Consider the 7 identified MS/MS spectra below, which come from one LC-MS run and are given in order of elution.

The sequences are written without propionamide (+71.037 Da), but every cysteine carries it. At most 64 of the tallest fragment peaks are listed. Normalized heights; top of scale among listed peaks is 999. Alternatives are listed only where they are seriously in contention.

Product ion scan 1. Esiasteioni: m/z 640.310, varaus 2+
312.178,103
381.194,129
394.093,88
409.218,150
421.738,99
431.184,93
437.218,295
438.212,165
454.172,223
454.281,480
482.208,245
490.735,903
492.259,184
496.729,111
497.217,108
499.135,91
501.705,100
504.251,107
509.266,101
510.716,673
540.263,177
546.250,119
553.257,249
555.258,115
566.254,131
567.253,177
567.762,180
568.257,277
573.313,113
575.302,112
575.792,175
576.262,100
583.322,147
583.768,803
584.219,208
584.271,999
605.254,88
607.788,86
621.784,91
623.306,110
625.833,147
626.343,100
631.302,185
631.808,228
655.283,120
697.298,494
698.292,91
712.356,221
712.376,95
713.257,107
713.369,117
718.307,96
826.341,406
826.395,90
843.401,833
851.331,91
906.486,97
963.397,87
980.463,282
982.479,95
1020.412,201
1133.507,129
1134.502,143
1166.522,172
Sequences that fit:
1. IGEHMEEHGIK (99%)
Molecular formula: C54H86N16O18S
Observed mass: 1278.605 Da
Labelled peaks:
312.178,103 "n/a"
381.194,129 "n/a"
394.093,88 "n/a"
409.218,150 "a4"
421.738,99 "n/a"
431.184,93 "n/a"
437.218,295 "b4"
438.212,165 "n/a"
454.172,223 "n/a"
454.281,480 "y4"
482.208,245 "b8++"
490.735,903 "y8++"
492.259,184 "n/a"
496.729,111 "n/a"
497.217,108 "n/a"
499.135,91 "n/a"
501.705,100 "b9-H2O++"
504.251,107 "n/a"
509.266,101 "n/a"
510.716,673 "b9++"
540.263,177 "a5"
546.250,119 "y9-H2O++"
553.257,249 "n/a"
555.258,115 "y9++"
566.254,131 "n/a"
567.253,177 "b10++"
567.762,180 "n/a"
568.257,277 "b5"
573.313,113 "n/a"
575.302,112 "n/a"
575.792,175 "n/a"
576.262,100 "n/a"
583.322,147 "y5"
583.768,803 "y10++"
584.219,208 "n/a"
584.271,999 "y10++ isotope"
605.254,88 "n/a"
607.788,86 "n/a"
621.784,91 "n/a"
623.306,110 "n/a"
625.833,147 "n/a"
626.343,100 "n/a"
631.302,185 "precursor-H2O++"
631.808,228 "precursor-H2O++ isotope"
655.283,120 "n/a"
697.298,494 "b6"
698.292,91 "n/a"
712.356,221 "y6"
712.376,95 "n/a"
713.257,107 "n/a"
713.369,117 "n/a"
718.307,96 "n/a"
826.341,406 "b7"
826.395,90 "n/a"
843.401,833 "y7"
851.331,91 "n/a"
906.486,97 "n/a"
963.397,87 "b8"
980.463,282 "y8"
982.479,95 "n/a"
1020.412,201 "b9"
1133.507,129 "b10"
1134.502,143 "b10 isotope"
1166.522,172 "y10"

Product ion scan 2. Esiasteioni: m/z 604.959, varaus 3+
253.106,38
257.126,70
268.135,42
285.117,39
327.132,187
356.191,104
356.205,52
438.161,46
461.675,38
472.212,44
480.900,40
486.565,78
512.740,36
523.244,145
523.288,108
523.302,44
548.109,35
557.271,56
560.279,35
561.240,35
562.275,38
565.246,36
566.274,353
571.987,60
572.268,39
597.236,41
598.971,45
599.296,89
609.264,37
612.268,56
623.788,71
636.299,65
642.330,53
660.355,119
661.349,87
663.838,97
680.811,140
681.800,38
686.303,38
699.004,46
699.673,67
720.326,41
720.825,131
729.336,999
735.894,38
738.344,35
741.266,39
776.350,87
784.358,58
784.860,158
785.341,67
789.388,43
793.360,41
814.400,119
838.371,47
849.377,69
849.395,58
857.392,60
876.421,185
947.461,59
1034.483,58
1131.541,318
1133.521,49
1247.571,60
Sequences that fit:
1. VGAQPNDPSASEHTQFK (99%)
Molecular formula: C77H117N23O28
Observed mass: 1811.855 Da
Labelled peaks:
253.106,38 "n/a"
257.126,70 "internal GAQ"
268.135,42 "n/a"
285.117,39 "n/a"
327.132,187 "internal PND"
356.191,104 "b4"
356.205,52 "n/a"
438.161,46 "n/a"
461.675,38 "n/a"
472.212,44 "n/a"
480.900,40 "n/a"
486.565,78 "n/a"
512.740,36 "n/a"
523.244,145 "n/a"
523.288,108 "y4"
523.302,44 "n/a"
548.109,35 "n/a"
557.271,56 "y10-H2O++"
560.279,35 "n/a"
561.240,35 "n/a"
562.275,38 "n/a"
565.246,36 "n/a"
566.274,353 "y10++"
571.987,60 "n/a"
572.268,39 "n/a"
597.236,41 "n/a"
598.971,45 "n/a"
599.296,89 "n/a"
609.264,37 "internal PSASEH"
612.268,56 "n/a"
623.788,71 "y11++"
636.299,65 "n/a"
642.330,53 "y5-H2O"
660.355,119 "y5"
661.349,87 "n/a"
663.838,97 "n/a"
680.811,140 "y12++"
681.800,38 "n/a"
686.303,38 "n/a"
699.004,46 "n/a"
699.673,67 "n/a"
720.326,41 "y13-H2O++"
720.825,131 "y13-NH3++"
729.336,999 "y13++"
735.894,38 "n/a"
738.344,35 "n/a"
741.266,39 "n/a"
776.350,87 "n/a"
784.358,58 "y14-H2O++"
784.860,158 "y14-NH3++"
785.341,67 "n/a"
789.388,43 "y6"
793.360,41 "y14++"
814.400,119 "n/a"
838.371,47 "n/a"
849.377,69 "b9-NH3"
849.395,58 "n/a"
857.392,60 "y16++"
876.421,185 "y7"
947.461,59 "y8"
1034.483,58 "y9"
1131.541,318 "y10"
1133.521,49 "n/a"
1247.571,60 "n/a"

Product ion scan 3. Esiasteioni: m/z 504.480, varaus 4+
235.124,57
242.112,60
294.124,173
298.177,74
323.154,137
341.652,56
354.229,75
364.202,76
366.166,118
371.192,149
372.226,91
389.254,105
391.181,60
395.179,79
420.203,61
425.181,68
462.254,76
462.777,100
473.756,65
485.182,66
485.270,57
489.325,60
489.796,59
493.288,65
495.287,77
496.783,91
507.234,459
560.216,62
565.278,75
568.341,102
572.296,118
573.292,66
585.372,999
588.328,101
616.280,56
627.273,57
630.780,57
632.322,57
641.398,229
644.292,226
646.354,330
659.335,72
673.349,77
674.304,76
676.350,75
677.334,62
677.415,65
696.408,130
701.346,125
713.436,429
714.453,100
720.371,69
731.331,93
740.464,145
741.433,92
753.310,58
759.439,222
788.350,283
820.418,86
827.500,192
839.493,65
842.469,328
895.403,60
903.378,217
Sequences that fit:
1. TTMRPQSFYDGSHSCAR (90%)
Molecular formula: C83H127N27O28S2
Observed mass: 2013.891 Da
Labelled peaks:
235.124,57 "n/a"
242.112,60 "n/a"
294.124,173 "n/a"
298.177,74 "n/a"
323.154,137 "n/a"
341.652,56 "n/a"
354.229,75 "n/a"
364.202,76 "n/a"
366.166,118 "y6++"
371.192,149 "n/a"
372.226,91 "n/a"
389.254,105 "n/a"
391.181,60 "n/a"
395.179,79 "n/a"
420.203,61 "y3"
425.181,68 "n/a"
462.254,76 "n/a"
462.777,100 "n/a"
473.756,65 "n/a"
485.182,66 "n/a"
485.270,57 "n/a"
489.325,60 "n/a"
489.796,59 "n/a"
493.288,65 "n/a"
495.287,77 "n/a"
496.783,91 "n/a"
507.234,459 "y4"
560.216,62 "n/a"
565.278,75 "n/a"
568.341,102 "n/a"
572.296,118 "n/a"
573.292,66 "n/a"
585.372,999 "n/a"
588.328,101 "n/a"
616.280,56 "n/a"
627.273,57 "y5-NH3"
630.780,57 "n/a"
632.322,57 "n/a"
641.398,229 "n/a"
644.292,226 "y5"
646.354,330 "n/a"
659.335,72 "n/a"
673.349,77 "n/a"
674.304,76 "n/a"
676.350,75 "n/a"
677.334,62 "n/a"
677.415,65 "n/a"
696.408,130 "n/a"
701.346,125 "n/a"
713.436,429 "n/a"
714.453,100 "n/a"
720.371,69 "n/a"
731.331,93 "y6"
740.464,145 "n/a"
741.433,92 "n/a"
753.310,58 "n/a"
759.439,222 "n/a"
788.350,283 "y7"
820.418,86 "n/a"
827.500,192 "n/a"
839.493,65 "n/a"
842.469,328 "n/a"
895.403,60 "n/a"
903.378,217 "y8"

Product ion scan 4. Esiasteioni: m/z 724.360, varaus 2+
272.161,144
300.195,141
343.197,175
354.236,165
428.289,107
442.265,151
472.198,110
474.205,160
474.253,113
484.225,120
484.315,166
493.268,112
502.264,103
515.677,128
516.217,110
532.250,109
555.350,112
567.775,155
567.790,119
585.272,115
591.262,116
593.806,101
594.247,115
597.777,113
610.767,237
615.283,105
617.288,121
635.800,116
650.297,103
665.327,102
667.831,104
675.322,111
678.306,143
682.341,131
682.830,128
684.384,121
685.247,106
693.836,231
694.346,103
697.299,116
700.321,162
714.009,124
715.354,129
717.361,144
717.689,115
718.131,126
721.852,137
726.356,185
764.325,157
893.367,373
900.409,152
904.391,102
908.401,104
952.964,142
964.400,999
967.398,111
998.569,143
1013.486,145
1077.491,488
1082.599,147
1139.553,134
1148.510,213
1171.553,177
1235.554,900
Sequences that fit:
1. VISALAEM(+15.99)DSGPNK (99%)
Molecular formula: C60H102N16O23S
Observed mass: 1446.705 Da
Labelled peaks:
272.161,144 "internal ISA"
300.195,141 "b3"
343.197,175 "internal SALA"
354.236,165 "n/a"
428.289,107 "n/a"
442.265,151 "n/a"
472.198,110 "n/a"
474.205,160 "n/a"
474.253,113 "n/a"
484.225,120 "n/a"
484.315,166 "b5"
493.268,112 "n/a"
502.264,103 "y5"
515.677,128 "n/a"
516.217,110 "n/a"
532.250,109 "n/a"
555.350,112 "b6"
567.775,155 "n/a"
567.790,119 "n/a"
585.272,115 "n/a"
591.262,116 "n/a"
593.806,101 "n/a"
594.247,115 "n/a"
597.777,113 "n/a"
610.767,237 "n/a"
615.283,105 "n/a"
617.288,121 "y6"
635.800,116 "n/a"
650.297,103 "n/a"
665.327,102 "n/a"
667.831,104 "n/a"
675.322,111 "n/a"
678.306,143 "n/a"
682.341,131 "n/a"
682.830,128 "n/a"
684.384,121 "b7"
685.247,106 "n/a"
693.836,231 "n/a"
694.346,103 "n/a"
697.299,116 "n/a"
700.321,162 "y7-CH4SO"
714.009,124 "n/a"
715.354,129 "precursor-H2O++"
717.361,144 "n/a"
717.689,115 "n/a"
718.131,126 "n/a"
721.852,137 "n/a"
726.356,185 "n/a"
764.325,157 "y7"
893.367,373 "y8"
900.409,152 "y9-CH4SO"
904.391,102 "n/a"
908.401,104 "n/a"
952.964,142 "n/a"
964.400,999 "y9"
967.398,111 "n/a"
998.569,143 "n/a"
1013.486,145 "y10-CH4SO"
1077.491,488 "y10"
1082.599,147 "n/a"
1139.553,134 "n/a"
1148.510,213 "y11"
1171.553,177 "y12-CH4SO"
1235.554,900 "y12"

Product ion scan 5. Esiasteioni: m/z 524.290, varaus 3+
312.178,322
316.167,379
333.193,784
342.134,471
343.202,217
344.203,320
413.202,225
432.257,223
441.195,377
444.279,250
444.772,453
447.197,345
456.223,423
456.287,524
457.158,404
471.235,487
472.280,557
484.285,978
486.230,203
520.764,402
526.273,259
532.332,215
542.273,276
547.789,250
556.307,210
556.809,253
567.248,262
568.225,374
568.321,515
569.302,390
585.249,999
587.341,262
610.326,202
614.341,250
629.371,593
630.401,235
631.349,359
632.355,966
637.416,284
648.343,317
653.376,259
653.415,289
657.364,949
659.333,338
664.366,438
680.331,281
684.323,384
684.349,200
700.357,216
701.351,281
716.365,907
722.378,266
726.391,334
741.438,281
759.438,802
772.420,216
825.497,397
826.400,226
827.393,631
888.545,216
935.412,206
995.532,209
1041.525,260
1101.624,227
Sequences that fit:
1. KDPEDVKEVVVWK (99%)
Molecular formula: C72H115N17O22
Observed mass: 1569.848 Da
Labelled peaks:
312.178,322 "n/a"
316.167,379 "y2-NH3"
333.193,784 "y2"
342.134,471 "n/a"
343.202,217 "n/a"
344.203,320 "n/a"
413.202,225 "n/a"
432.257,223 "y3"
441.195,377 "internal PEDV"
444.279,250 "y7++"
444.772,453 "n/a"
447.197,345 "n/a"
456.223,423 "n/a"
456.287,524 "n/a"
457.158,404 "internal DPED"
471.235,487 "b8++"
472.280,557 "n/a"
484.285,978 "n/a"
486.230,203 "n/a"
520.764,402 "b9++"
526.273,259 "n/a"
532.332,215 "n/a"
542.273,276 "n/a"
547.789,250 "n/a"
556.307,210 "n/a"
556.809,253 "n/a"
567.248,262 "b5-H2O"
568.225,374 "b5-NH3"
568.321,515 "n/a"
569.302,390 "n/a"
585.249,999 "b5"
587.341,262 "n/a"
610.326,202 "n/a"
614.341,250 "n/a"
629.371,593 "n/a"
630.401,235 "y5"
631.349,359 "n/a"
632.355,966 "n/a"
637.416,284 "n/a"
648.343,317 "n/a"
653.376,259 "n/a"
653.415,289 "n/a"
657.364,949 "n/a"
659.333,338 "n/a"
664.366,438 "y11++"
680.331,281 "n/a"
684.323,384 "b6"
684.349,200 "n/a"
700.357,216 "n/a"
701.351,281 "n/a"
716.365,907 "n/a"
722.378,266 "n/a"
726.391,334 "n/a"
741.438,281 "y6-H2O"
759.438,802 "y6"
772.420,216 "n/a"
825.497,397 "n/a"
826.400,226 "n/a"
827.393,631 "n/a"
888.545,216 "n/a"
935.412,206 "n/a"
995.532,209 "n/a"
1041.525,260 "n/a"
1101.624,227 "y9"

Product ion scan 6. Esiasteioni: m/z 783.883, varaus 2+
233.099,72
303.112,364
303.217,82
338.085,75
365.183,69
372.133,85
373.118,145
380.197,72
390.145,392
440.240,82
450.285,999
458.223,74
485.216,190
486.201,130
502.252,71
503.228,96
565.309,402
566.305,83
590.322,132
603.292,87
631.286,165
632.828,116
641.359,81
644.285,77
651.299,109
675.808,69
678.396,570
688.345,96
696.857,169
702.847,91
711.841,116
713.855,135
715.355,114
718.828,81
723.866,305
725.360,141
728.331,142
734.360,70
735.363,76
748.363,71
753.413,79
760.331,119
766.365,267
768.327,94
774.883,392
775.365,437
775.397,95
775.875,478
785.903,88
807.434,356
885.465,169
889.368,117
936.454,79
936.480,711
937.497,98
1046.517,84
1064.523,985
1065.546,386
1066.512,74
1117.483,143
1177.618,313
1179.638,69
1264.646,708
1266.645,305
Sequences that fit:
1. CQSLQEELDFRK (99%)
Molecular formula: C66H107N19O23S
Observed mass: 1565.751 Da
Labelled peaks:
233.099,72 "n/a"
303.112,364 "b2"
303.217,82 "y2"
338.085,75 "n/a"
365.183,69 "n/a"
372.133,85 "b3-H2O"
373.118,145 "b3-NH3"
380.197,72 "n/a"
390.145,392 "b3"
440.240,82 "n/a"
450.285,999 "y3"
458.223,74 "internal SLQE"
485.216,190 "b4-H2O"
486.201,130 "b4-NH3"
502.252,71 "n/a"
503.228,96 "b4"
565.309,402 "y4"
566.305,83 "n/a"
590.322,132 "n/a"
603.292,87 "a5"
631.286,165 "b5"
632.828,116 "y10++"
641.359,81 "n/a"
644.285,77 "n/a"
651.299,109 "n/a"
675.808,69 "n/a"
678.396,570 "y5"
688.345,96 "y11-NH3++"
696.857,169 "y11++"
702.847,91 "n/a"
711.841,116 "n/a"
713.855,135 "n/a"
715.355,114 "n/a"
718.828,81 "n/a"
723.866,305 "n/a"
725.360,141 "n/a"
728.331,142 "n/a"
734.360,70 "n/a"
735.363,76 "n/a"
748.363,71 "n/a"
753.413,79 "n/a"
760.331,119 "b6"
766.365,267 "n/a"
768.327,94 "n/a"
774.883,392 "precursor-H2O++"
775.365,437 "precursor-NH3++"
775.397,95 "n/a"
775.875,478 "n/a"
785.903,88 "n/a"
807.434,356 "y6"
885.465,169 "n/a"
889.368,117 "b7"
936.454,79 "n/a"
936.480,711 "y7"
937.497,98 "n/a"
1046.517,84 "y8-H2O"
1064.523,985 "y8"
1065.546,386 "n/a"
1066.512,74 "n/a"
1117.483,143 "b9"
1177.618,313 "y9"
1179.638,69 "n/a"
1264.646,708 "y10"
1266.645,305 "n/a"

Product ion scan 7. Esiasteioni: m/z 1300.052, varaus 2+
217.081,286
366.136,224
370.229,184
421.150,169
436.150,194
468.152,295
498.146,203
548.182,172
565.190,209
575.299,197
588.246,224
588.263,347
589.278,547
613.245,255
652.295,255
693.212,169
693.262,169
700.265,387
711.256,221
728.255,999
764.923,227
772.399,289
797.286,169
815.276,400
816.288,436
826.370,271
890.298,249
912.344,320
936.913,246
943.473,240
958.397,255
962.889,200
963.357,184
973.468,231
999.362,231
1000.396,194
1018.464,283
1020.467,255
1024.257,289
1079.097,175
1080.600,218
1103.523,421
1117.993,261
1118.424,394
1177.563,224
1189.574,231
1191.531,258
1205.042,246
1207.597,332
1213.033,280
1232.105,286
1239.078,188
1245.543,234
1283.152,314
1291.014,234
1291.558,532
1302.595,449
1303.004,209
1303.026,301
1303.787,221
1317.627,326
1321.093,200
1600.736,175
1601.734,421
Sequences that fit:
1. SSCSEYSPSPSLDSEAEALDGGPSR (90%)
Molecular formula: C105H163N29O46S
Observed mass: 2598.089 Da
Labelled peaks:
217.081,286 "n/a"
366.136,224 "n/a"
370.229,184 "n/a"
421.150,169 "n/a"
436.150,194 "b4"
468.152,295 "n/a"
498.146,203 "n/a"
548.182,172 "n/a"
565.190,209 "b5"
575.299,197 "n/a"
588.246,224 "n/a"
588.263,347 "y6"
589.278,547 "n/a"
613.245,255 "n/a"
652.295,255 "y13++"
693.212,169 "n/a"
693.262,169 "n/a"
700.265,387 "a6"
711.256,221 "n/a"
728.255,999 "b6"
764.923,227 "n/a"
772.399,289 "y8"
797.286,169 "b7-H2O"
815.276,400 "b7"
816.288,436 "n/a"
826.370,271 "n/a"
890.298,249 "n/a"
912.344,320 "b8"
936.913,246 "n/a"
943.473,240 "n/a"
958.397,255 "n/a"
962.889,200 "n/a"
963.357,184 "n/a"
973.468,231 "n/a"
999.362,231 "b9"
1000.396,194 "n/a"
1018.464,283 "n/a"
1020.467,255 "n/a"
1024.257,289 "n/a"
1079.097,175 "n/a"
1080.600,218 "n/a"
1103.523,421 "n/a"
1117.993,261 "n/a"
1118.424,394 "n/a"
1177.563,224 "n/a"
1189.574,231 "n/a"
1191.531,258 "n/a"
1205.042,246 "n/a"
1207.597,332 "n/a"
1213.033,280 "y23++"
1232.105,286 "n/a"
1239.078,188 "n/a"
1245.543,234 "n/a"
1283.152,314 "n/a"
1291.014,234 "n/a"
1291.558,532 "precursor-NH3++"
1302.595,449 "n/a"
1303.004,209 "n/a"
1303.026,301 "n/a"
1303.787,221 "n/a"
1317.627,326 "n/a"
1321.093,200 "n/a"
1600.736,175 "y16"
1601.734,421 "n/a"

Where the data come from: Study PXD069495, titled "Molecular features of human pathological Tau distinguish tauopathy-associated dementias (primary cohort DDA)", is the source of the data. Organism(s): Homo sapiens. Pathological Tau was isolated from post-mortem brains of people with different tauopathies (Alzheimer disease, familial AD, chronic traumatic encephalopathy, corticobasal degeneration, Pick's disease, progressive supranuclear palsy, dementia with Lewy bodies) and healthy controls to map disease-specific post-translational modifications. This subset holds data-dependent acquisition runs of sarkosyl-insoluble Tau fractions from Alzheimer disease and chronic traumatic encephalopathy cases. The sample: material: cerebral cortex; clinical group: Alzheimer disease; extract: sarkosyl-insoluble fraction. Cleaved with trypsin. The instrument was timsTOF Pro.